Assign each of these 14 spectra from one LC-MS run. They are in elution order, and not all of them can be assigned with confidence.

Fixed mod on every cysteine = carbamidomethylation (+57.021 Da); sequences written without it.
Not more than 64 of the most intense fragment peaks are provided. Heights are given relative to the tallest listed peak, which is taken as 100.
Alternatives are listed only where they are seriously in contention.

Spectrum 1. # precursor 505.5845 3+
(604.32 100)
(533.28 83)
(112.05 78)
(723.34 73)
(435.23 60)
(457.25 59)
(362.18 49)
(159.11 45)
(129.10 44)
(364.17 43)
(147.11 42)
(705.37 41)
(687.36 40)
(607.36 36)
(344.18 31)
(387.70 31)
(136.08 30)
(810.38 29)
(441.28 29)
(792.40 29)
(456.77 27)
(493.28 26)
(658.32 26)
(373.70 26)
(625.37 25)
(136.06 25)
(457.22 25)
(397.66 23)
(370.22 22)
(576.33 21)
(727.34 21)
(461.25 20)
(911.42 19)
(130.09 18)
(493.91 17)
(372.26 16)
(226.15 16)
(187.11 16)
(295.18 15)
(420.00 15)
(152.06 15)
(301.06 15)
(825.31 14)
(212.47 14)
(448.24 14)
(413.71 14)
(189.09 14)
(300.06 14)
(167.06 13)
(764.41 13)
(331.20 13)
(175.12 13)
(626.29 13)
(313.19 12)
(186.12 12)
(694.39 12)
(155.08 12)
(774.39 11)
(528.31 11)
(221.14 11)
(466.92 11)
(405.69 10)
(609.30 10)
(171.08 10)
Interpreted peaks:
* 147.11 = y1 +K
* 372.26 = y3 +PK
* 626.29 = y5 +SS[+79.9663]
* 723.34 = y6 +P
* 362.18 = y6++
* 810.38 = y7 +S
* 405.69 = y7++
* 911.42 = y8 +T
* 370.22 = b4
* 533.28 = b5 +Y
* 604.32 = b6 +A
* 705.37 = b7 +T
* 792.40 = b8 +S
* 129.10 = y1-H2O
* 130.09 = y1-NH3
* 441.28 = y4-H3PO4
* 221.14 = y4-H3PO4++
* 528.31 = y5-H3PO4
* 625.37 = y6-H3PO4
* 313.19 = y6-H3PO4++
* 687.36 = b7-H2O
* 344.18 = b7-H2O++
* 774.39 = b8-H2O
* 387.70 = b8-H2O++
* 576.33 = a6
* 764.41 = a8
* 171.08 = int. TS-H2O
* 189.09 = int. TS
* 226.15 = int. PK
* 136.08 = Y immonium
Best hit: RVGGYATSPSS[+79.9663]PKK (very strong)

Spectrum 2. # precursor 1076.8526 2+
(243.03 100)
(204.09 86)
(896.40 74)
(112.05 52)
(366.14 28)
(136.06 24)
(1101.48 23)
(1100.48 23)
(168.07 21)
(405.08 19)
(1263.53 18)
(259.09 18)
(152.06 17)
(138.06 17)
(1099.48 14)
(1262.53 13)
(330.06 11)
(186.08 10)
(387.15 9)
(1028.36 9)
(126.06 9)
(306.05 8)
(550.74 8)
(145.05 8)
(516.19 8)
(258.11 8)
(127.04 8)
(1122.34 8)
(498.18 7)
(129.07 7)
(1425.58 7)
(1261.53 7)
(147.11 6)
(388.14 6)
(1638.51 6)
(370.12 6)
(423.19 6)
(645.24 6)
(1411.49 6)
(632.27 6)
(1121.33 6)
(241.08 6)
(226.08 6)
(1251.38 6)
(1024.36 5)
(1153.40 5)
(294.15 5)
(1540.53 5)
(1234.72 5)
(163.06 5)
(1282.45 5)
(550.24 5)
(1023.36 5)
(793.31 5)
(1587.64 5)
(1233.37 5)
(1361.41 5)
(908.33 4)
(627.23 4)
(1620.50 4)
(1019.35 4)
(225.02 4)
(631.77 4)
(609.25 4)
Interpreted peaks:
* 147.11 = y1 +K
* 294.15 = y2 +M[+15.9949]
* 423.19 = y3 +E
* 609.25 = y5 +GE
* 1121.33 = y9
* 129.07 = b2 +GA
* 258.11 = b3 +E
* 387.15 = b4 +E
* 516.19 = b5 +E
* 645.24 = b6 +E
* 793.31 = y7-H3PO4
* 908.33 = y8-H3PO4
* 1023.36 = y9-H3PO4
* 1361.41 = y11-H2O
* 498.18 = b5-H2O
* 627.23 = b6-H2O
* 1024.36 = y9-H3PO4 isotope
* 1122.34 = y9 isotope
Best hit: GAEEEEEEEDDDS[+79.9663]GEEM[+15.9949]K (strong)

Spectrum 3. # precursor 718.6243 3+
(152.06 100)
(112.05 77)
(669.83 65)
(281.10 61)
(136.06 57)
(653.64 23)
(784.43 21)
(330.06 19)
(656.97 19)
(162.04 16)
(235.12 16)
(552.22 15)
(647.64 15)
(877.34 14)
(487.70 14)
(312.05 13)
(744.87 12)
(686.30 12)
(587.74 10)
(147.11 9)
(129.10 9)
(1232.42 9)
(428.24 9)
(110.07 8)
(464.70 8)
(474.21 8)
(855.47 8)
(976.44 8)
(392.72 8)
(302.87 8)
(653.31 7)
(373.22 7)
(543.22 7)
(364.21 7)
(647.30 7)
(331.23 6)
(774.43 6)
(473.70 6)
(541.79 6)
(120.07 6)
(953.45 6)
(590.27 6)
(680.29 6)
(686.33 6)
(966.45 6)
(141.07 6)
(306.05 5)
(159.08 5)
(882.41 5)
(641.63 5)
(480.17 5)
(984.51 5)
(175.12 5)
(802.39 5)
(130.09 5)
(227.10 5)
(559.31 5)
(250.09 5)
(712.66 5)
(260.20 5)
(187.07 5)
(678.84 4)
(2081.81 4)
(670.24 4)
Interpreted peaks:
* 147.11 = y1 +K
* 260.20 = y2 +L
* 331.23 = y3 +A
* 882.41 = y10
* 953.45 = y11 +A
* 590.27 = y13++ +PE
* 235.12 = b2 +HP
* 129.10 = y1-H2O
* 130.09 = y1-NH3
* 364.21 = y9-H3PO4++
* 784.43 = y10-H3PO4
* 392.72 = y10-H3PO4++
* 855.47 = y11-H3PO4
* 428.24 = y11-H3PO4++
* 984.51 = y12-H3PO4
* 877.34 = b10-H3PO4
* 487.70 = b11-H3PO4++
* 552.22 = b12-H3PO4++
* 587.74 = b13-H3PO4++
* 110.07 = H immonium
Best hit: HPGGGESDAS[+79.9663]PEAGS[+79.9663]GGGGVALK (moderate); else HPGGGES[+79.9663]DASPEAGS[+79.9663]GGGGVALK (very weak)
The peaks do not settle the modification site.

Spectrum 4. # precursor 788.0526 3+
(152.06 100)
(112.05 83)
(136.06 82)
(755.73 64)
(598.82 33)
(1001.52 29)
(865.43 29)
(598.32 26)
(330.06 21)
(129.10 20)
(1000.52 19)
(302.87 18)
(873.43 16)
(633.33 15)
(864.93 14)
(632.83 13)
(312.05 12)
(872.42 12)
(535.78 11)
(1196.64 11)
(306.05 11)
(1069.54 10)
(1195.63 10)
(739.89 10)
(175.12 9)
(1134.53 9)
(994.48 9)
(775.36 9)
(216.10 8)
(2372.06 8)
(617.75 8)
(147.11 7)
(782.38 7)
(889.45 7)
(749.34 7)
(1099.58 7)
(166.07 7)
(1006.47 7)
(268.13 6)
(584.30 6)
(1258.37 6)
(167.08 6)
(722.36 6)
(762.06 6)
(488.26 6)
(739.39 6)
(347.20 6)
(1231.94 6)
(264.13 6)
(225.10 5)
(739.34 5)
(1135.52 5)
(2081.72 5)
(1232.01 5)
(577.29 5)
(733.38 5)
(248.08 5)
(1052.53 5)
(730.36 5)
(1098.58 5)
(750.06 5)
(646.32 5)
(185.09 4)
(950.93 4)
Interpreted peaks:
* 175.12 = y1 +R
* 347.20 = y3 +AT
* 646.32 = y6 +SPD
* 775.36 = y7 +E
* 1001.52 = y9 +LL
* 1098.58 = y10 +P
* 1195.63 = y11 +P
* 598.32 = y11++
* 872.42 = b8
* 1000.52 = b9 +K
* 632.83 = y12-H3PO4++
* 1069.54 = b10-H3PO4
* 782.38 = precursor-NH3+++
* 598.82 = y11++ isotope
* 633.33 = y12-H3PO4++ isotope
* 1196.64 = y11 isotope
Best hit: RSDSQQAVKS[+79.9663]PPLLESPDATR (strong)

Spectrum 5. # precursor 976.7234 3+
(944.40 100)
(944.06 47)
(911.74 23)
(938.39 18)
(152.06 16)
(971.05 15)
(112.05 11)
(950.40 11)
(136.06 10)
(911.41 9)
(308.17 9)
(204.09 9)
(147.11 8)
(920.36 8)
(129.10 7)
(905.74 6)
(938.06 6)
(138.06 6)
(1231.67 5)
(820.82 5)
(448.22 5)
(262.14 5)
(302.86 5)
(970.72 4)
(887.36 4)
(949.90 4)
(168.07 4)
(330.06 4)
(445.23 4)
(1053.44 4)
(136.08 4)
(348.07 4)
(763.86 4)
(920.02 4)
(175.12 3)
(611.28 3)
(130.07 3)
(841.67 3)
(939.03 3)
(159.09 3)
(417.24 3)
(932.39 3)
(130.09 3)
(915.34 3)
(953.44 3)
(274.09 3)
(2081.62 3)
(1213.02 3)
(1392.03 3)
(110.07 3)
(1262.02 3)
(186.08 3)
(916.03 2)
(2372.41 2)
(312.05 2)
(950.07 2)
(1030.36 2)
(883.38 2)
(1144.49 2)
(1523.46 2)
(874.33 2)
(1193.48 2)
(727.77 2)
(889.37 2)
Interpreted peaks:
* 147.11 = y1 +K
* 262.14 = y2 +D
* 448.22 = y3 +W
* 611.28 = y4 +Y
* 953.44 = y7 +EVN
* 949.90 = y15++
* 874.33 = y21+++
* 920.02 = y22+++ +H
* 939.03 = y23+++ +G
* 308.17 = b3 +IGH
* 445.23 = b4 +H
* 915.34 = b8
* 1030.36 = b9 +D
* 129.10 = y1-H2O
* 130.09 = y1-NH3
* 1193.48 = y20-H3PO4++
* 1262.02 = y21-H3PO4++
* 932.39 = b9-H3PO4
* 1053.44 = b19-H3PO4++
* 417.24 = a4
* 944.06 = precursor-H3PO4+++
* 970.72 = precursor-H2O+++
* 971.05 = precursor-NH3+++
* 110.07 = H immonium
* 136.08 = Y immonium
* 159.09 = W immonium
* 920.36 = y22+++ isotope
* 944.40 = precursor-H3PO4+++ isotope
Best hit: IGHHS[+79.9663]TSDDSSAYRS[+79.9663]VDEVNYWDK (very weak); else IGHHS[+79.9663]TSDDS[+79.9663]SAYRSVDEVNYWDK (very weak); else IGHHS[+79.9663]TSDDSS[+79.9663]AYRSVDEVNYWDK (very weak); else IGHHS[+79.9663]TSDDSSAY[+79.9663]RSVDEVNYWDK (very weak)
The peaks do not settle the modification site.

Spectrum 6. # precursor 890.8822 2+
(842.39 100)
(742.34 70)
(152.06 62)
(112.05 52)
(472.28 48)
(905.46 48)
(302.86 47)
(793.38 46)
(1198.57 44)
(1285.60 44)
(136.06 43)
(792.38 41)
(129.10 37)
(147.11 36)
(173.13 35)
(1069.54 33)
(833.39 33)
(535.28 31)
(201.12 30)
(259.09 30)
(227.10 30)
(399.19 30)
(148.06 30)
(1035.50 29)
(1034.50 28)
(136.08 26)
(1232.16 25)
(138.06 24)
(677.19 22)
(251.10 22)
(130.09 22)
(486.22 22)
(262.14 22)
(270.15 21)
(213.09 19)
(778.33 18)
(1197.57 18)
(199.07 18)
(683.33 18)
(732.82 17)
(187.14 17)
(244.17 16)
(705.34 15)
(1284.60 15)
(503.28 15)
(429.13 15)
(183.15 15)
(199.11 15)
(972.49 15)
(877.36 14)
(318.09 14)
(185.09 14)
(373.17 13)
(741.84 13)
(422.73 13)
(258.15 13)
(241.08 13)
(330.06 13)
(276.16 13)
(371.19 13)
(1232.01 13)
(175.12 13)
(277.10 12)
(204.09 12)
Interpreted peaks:
* 147.11 = y1 +K
* 262.14 = y2 +D
* 503.28 = y4 +LQ
* 705.34 = y6 +SD
* 792.38 = y7 +S
* 905.46 = y8 +L
* 1034.50 = y9 +E
* 1197.57 = y10 +Y
* 1284.60 = y11 +S
* 201.12 = b2 +SL
* 129.10 = y1-H2O
* 130.09 = y1-NH3
* 373.17 = y3-NH3
* 741.84 = y13-H3PO4++
* 270.15 = b3-H3PO4
* 399.19 = b4-H3PO4
* 486.22 = b5-H3PO4
* 778.33 = b7-H3PO4
* 173.13 = a2
* 136.08 = Y immonium
* 1035.50 = y9 isotope
Best hit: SLS[+79.9663]ESYELSSDLQDK (strong)

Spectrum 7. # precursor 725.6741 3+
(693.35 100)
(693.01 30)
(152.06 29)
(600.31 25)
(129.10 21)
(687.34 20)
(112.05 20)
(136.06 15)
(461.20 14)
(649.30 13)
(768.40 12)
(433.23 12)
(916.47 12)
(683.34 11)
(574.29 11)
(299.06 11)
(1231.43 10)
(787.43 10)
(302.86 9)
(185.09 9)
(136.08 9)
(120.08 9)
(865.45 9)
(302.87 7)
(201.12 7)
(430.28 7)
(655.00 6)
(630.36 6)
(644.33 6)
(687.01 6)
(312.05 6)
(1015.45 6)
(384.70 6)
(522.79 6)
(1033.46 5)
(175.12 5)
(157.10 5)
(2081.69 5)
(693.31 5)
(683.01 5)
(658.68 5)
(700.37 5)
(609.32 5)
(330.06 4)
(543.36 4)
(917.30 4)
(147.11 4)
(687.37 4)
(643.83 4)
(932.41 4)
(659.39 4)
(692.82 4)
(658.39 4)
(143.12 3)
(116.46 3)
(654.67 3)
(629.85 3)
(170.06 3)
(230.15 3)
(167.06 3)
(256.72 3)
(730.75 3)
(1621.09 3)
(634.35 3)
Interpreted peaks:
* 175.12 = y1 +R
* 430.28 = y4 +AAL
* 543.36 = y5 +L
* 658.39 = y6 +D
* 787.43 = y7 +E
* 916.47 = y8 +E
* 522.79 = y9++ +K
* 629.85 = y11++ +LT
* 687.37 = y12++ +D
* 917.30 = b7
* 932.41 = b8-H3PO4
* 1033.46 = b9-H3PO4
* 693.01 = precursor-H3PO4+++
* 120.08 = F immonium
Best hit: DSS[+79.9663]REFDLTKEEDLAALR (weak); else DS[+79.9663]SREFDLTKEEDLAALR (weak)
The peaks do not settle the modification site.

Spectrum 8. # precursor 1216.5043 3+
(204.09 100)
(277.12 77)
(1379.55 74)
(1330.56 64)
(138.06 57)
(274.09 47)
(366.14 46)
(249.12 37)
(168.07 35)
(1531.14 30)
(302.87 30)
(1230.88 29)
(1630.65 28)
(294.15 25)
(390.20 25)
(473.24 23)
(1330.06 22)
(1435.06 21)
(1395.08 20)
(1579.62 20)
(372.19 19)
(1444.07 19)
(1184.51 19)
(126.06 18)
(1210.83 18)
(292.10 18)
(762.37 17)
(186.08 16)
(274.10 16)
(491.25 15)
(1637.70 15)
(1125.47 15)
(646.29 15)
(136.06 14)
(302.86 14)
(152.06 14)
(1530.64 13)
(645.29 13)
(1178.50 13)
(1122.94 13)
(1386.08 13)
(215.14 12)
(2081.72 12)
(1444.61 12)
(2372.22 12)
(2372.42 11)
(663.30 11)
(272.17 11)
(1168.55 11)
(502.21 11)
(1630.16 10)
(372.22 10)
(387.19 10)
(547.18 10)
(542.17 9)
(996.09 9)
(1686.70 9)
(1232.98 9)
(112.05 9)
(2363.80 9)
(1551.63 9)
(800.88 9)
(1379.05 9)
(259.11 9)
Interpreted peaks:
* 294.15 = y2 +M[+15.9949]K
* 1379.05 = y23++
* 277.12 = b2 +EF
* 390.20 = b3 +I
* 491.25 = b4 +T
* 663.30 = b6 +GD
* 762.37 = b7 +V
* 1330.06 = y23-H3PO4++
* 1435.06 = y24-NH3++
* 259.11 = b2-H2O
* 372.19 = b3-H2O
* 473.24 = b4-H2O
* 645.29 = b6-H2O
* 1232.98 = b21-H2O++
* 249.12 = a2
* 1210.83 = precursor-NH3+++
* 274.10 = int. TGD
* 387.19 = int. EEK
* 1330.56 = y23-H3PO4++ isotope
Best hit: EFITGDVEPTDAESEWHS[+79.9663]ENEEEEKLAGDM[+15.9949]K (very weak); else EFITGDVEPTDAES[+79.9663]EWHSENEEEEKLAGDM[+15.9949]K (very weak); else EFITGDVEPT[+79.9663]DAESEWHSENEEEEKLAGDM[+15.9949]K (very weak)
The peaks do not settle the modification site.

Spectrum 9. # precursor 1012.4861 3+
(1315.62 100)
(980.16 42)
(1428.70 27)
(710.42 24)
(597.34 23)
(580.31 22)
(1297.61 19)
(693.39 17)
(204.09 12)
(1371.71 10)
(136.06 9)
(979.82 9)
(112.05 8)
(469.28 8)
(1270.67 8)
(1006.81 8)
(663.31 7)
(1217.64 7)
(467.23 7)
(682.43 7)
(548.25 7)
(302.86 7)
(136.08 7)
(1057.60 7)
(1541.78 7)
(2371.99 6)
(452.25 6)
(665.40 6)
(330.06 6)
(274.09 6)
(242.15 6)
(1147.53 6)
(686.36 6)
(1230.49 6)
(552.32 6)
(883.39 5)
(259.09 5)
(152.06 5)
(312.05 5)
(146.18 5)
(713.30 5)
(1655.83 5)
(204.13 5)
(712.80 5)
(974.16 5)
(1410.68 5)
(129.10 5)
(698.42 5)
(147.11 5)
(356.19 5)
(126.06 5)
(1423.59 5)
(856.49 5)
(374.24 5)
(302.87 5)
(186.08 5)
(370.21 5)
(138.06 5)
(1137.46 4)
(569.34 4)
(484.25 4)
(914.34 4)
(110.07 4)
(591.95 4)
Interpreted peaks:
* 147.11 = y1 +K
* 698.42 = y6
* 856.49 = y8 +SA
* 1270.67 = y12
* 1371.71 = y13 +T
* 686.36 = y13++
* 1137.46 = b11
* 1423.59 = b14 +SQA
* 883.39 = b17++ +LQT
* 129.10 = y1-H2O
* 663.31 = b14-H3PO4++
* 979.82 = precursor-H3PO4+++
* 1006.81 = precursor-NH3+++
* 110.07 = H immonium
Best hit: GAGGS[+79.9663]REDVLDSQALQTGELDSAHSLLTK (strong)

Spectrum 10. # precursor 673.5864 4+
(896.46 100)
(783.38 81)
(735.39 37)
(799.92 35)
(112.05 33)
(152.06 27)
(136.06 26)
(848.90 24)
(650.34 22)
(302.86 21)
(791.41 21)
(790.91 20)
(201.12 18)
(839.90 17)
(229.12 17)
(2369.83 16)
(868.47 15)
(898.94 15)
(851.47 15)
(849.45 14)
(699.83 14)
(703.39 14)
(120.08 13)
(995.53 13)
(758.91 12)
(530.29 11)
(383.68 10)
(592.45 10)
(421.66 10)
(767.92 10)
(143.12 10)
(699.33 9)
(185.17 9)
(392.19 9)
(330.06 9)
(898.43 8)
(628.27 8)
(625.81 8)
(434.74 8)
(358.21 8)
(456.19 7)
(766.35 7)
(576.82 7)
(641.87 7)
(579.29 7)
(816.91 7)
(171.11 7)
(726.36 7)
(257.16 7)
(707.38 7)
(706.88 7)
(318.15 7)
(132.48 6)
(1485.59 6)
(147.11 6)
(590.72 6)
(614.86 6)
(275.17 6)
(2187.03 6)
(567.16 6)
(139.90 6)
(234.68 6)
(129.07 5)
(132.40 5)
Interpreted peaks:
* 147.11 = y1 +K
* 275.17 = y2 +Q
* 456.19 = y3 +T[+79.9663]
* 628.27 = y5 +TA
* 625.81 = y11++
* 699.33 = y12++ +M[+15.9949]
* 848.90 = y15++ +EGL
* 898.43 = y16++ +V
* 579.29 = b5
* 726.36 = b6 +F
* 783.38 = b7 +G
* 392.19 = b7++
* 896.46 = b8 +I
* 995.53 = b9 +V
* 257.16 = y2-H2O
* 358.21 = y3-H3PO4
* 530.29 = y5-H3PO4
* 851.47 = y8-H3PO4
* 576.82 = y11-H3PO4++
* 650.34 = y12-H3PO4++
* 706.88 = y13-H3PO4++
* 735.39 = y14-H3PO4++
* 799.92 = y15-H3PO4++
* 816.91 = y15-CH4SO++
* 839.90 = y15-H2O++
* 849.45 = y16-H3PO4++
* 766.35 = b7-NH3
* 383.68 = b7-NH3++
* 185.17 = a2
* 868.47 = a8
* 143.12 = int. GI-CO
* 171.11 = int. GI
* 201.12 = int. TV
* 229.12 = int. VE
* 318.15 = int. GLM[+15.9949]
* 120.08 = F immonium
* 699.83 = y12++ isotope
* 707.38 = y13-H3PO4++ isotope
* 898.94 = y16++ isotope
Best hit: VIHDNFGIVEGLM[+15.9949]TTVHAITAT[+79.9663]QK (strong)

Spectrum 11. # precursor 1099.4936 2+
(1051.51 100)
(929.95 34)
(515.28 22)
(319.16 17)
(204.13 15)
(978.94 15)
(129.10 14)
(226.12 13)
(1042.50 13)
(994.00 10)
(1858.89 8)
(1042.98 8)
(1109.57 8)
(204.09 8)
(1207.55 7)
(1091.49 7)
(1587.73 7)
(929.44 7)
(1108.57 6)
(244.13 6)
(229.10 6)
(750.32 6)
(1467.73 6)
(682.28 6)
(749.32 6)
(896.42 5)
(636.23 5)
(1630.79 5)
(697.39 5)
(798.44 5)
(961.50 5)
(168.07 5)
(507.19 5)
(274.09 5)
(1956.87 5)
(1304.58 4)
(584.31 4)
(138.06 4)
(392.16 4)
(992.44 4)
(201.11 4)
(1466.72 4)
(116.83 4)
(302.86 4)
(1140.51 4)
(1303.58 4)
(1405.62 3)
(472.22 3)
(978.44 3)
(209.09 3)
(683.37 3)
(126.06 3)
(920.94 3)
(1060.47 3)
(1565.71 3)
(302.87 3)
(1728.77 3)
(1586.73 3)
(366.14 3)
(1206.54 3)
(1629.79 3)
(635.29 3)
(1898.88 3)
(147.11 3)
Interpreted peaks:
* 147.11 = y1 +K
* 204.13 = y2 +G
* 319.16 = y3 +D
* 515.28 = y5 +PV
* 682.28 = y6 +S[+79.9663]
* 896.42 = y8 +TL
* 1206.54 = y10 +FY
* 244.13 = b2 +DK
* 472.22 = b4 +PM
* 635.29 = b5 +Y
* 750.32 = b6 +D
* 992.44 = b8 +EI
* 129.10 = y1-H2O
* 584.31 = y6-H3PO4
* 697.39 = y7-H3PO4
* 798.44 = y8-H3PO4
* 961.50 = y9-H3PO4
* 1108.57 = y10-H3PO4
* 226.12 = b2-H2O
* 392.16 = int. PMY
* 507.19 = int. PMYD
* 636.23 = int. PMYDE
* 749.32 = int. PMYDEI
* 1109.57 = y10-H3PO4 isotope
Best hit: DKPMYDEIFYTLS[+79.9663]PVDGK (very strong)

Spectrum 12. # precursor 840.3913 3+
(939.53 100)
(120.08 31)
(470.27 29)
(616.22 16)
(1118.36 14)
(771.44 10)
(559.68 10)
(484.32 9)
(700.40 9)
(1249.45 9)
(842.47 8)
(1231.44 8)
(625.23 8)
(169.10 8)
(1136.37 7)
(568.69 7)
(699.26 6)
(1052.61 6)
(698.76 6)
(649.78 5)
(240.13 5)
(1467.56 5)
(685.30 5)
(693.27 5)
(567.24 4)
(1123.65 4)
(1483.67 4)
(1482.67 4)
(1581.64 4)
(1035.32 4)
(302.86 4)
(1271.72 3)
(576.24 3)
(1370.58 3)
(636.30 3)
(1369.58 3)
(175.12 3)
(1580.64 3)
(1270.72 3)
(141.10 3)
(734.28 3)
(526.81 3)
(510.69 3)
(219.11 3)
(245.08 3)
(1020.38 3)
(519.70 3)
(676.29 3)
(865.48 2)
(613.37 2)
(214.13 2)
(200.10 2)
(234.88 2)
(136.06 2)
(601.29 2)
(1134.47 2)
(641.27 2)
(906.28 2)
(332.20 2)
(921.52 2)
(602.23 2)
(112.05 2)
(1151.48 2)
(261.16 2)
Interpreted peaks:
* 175.12 = y1 +R
* 484.32 = y4 +PVI
* 613.37 = y5 +E
* 700.40 = y6 +S
* 771.44 = y7 +A
* 842.47 = y8 +A
* 939.53 = y9 +P
* 470.27 = y9++
* 1052.61 = y10 +L
* 526.81 = y10++
* 1123.65 = y11 +A
* 1270.72 = y12 +F
* 214.13 = b2 +RG
* 906.28 = b8
* 1035.32 = b9 +E
* 1136.37 = b10 +T
* 568.69 = b10++
* 1249.45 = b11 +L
* 625.23 = b11++
* 698.76 = b12++ +F
* 1467.56 = b13 +A
* 734.28 = b13++
* 1580.64 = b14 +L
* 921.52 = y9-H2O
* 693.27 = b7-H3PO4
* 1118.36 = b10-H2O
* 519.70 = b10-H3PO4++
* 559.68 = b10-H2O++
* 1151.48 = b11-H3PO4
* 1231.44 = b11-H2O
* 576.24 = b11-H3PO4++
* 616.22 = b11-H2O++
* 649.78 = b12-H3PO4++
* 1369.58 = b13-H3PO4
* 685.30 = b13-H3PO4++
* 1482.67 = b14-H3PO4
* 141.10 = int. PA-CO
* 169.10 = int. PA
* 219.11 = int. FA
* 240.13 = int. PAA
* 245.08 = int. DE
* 261.16 = int. LF
* 332.20 = int. LFA
* 120.08 = F immonium
* 699.26 = b12++ isotope
* 1271.72 = y12 isotope
* 1370.58 = b13-H3PO4 isotope
* 1483.67 = b14-H3PO4 isotope
* 1581.64 = b14 isotope
Best hit: RGS[+79.9663]SGS[+79.9663]VDETLFALPAASEPVIR (very weak); else RGSS[+79.9663]GS[+79.9663]VDETLFALPAASEPVIR (very weak); else RGS[+79.9663]S[+79.9663]GSVDETLFALPAASEPVIR (very weak)
The peaks do not settle the modification site.

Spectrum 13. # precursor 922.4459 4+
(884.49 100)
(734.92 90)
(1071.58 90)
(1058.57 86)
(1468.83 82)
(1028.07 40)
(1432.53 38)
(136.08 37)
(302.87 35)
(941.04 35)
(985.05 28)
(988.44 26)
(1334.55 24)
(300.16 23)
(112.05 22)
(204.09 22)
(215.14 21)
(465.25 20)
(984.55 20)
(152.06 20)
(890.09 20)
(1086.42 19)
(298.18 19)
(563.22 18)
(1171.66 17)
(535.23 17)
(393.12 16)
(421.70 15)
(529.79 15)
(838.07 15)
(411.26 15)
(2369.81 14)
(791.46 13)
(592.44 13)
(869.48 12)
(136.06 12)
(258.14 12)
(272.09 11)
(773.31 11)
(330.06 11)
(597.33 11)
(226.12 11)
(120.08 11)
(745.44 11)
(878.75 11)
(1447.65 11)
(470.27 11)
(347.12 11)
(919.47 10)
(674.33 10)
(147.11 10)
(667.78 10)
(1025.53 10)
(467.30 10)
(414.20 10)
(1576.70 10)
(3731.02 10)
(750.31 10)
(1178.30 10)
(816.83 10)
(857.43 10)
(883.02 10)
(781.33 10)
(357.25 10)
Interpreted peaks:
* 147.11 = y1 +K
* 745.44 = y6
* 1058.57 = y9 +PTD
* 529.79 = y9++
* 1171.66 = y10 +I
* 1468.83 = y13 +PSL
* 734.92 = y13++
* 791.46 = y14++ +I
* 884.49 = y16++ +GE
* 941.04 = y17++ +L
* 984.55 = y18++ +S
* 1028.07 = y19++ +S
* 1071.58 = y20++ +S
* 393.12 = b3 +S[+79.9663]PQ
* 563.22 = b5 +GL
* 1086.42 = b10
* 1432.53 = b14
* 465.25 = b5-H3PO4
* 988.44 = b10-H3PO4
* 1334.55 = b14-H3PO4
* 1447.65 = b15-H3PO4
* 535.23 = a5
* 226.12 = int. PQ
* 258.14 = int. EK
* 298.18 = int. IPS
* 300.16 = int. LGE
* 347.12 = int. SSDG
* 411.26 = int. IPSL
* 136.08 = Y immonium
* 985.05 = y18++ isotope
Best hit: S[+79.9663]PQGLSDTGYSSDGISSSLGEIPSLIPTDEKDILK (strong)

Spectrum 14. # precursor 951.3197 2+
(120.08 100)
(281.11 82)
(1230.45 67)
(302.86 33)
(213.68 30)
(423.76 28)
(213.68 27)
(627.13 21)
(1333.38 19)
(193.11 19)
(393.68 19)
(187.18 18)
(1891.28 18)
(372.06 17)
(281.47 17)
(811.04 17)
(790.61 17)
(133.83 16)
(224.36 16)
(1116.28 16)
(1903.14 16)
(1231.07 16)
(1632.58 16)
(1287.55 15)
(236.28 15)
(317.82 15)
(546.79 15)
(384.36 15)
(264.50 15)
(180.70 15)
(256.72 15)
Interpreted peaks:
* 281.11 = y2 +FD
* 1116.28 = b9
* 120.08 = F immonium
Best hit: EESEES[+79.9663]DDDMGFGLFD (very weak); else EES[+79.9663]EESDDDMGFGLFD (very weak)
The peaks do not settle the modification site.

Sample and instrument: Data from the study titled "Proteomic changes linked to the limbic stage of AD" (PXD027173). Organism of origin: Homo sapiens. The sample: material: brain tissue, entorhinal cortex; clinical group: Alzheimer's disease (Braak stage III-IV); extract: Fe(III)-IMAC phosphopeptide enrichment. The peptides result from digestion with trypsin. MS2 spectra: HCD, acquired on Q Exactive HF.